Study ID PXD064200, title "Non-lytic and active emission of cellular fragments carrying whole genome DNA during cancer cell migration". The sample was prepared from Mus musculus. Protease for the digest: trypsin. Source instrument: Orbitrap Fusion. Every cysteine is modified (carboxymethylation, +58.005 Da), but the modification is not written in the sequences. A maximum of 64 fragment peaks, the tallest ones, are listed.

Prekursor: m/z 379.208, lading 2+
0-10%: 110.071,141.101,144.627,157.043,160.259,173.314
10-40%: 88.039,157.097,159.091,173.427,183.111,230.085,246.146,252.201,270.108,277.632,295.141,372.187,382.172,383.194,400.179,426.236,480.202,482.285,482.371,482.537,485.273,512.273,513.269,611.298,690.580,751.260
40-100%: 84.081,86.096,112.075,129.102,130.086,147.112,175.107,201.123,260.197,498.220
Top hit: GPDIDIK, 50%
Precursor neutral mass: 756.401 Da
Assignments: immonium K-NH3 at 84.081; immonium L/I at 86.096; immonium D at 88.039; y1-H2O at 129.102; y1-NH3 at 130.086; y1 at 147.112; y2 at 260.197; b3 at 270.108; b4 at 383.194; b5-H2O at 480.202; b5 at 498.220; b6 at 611.298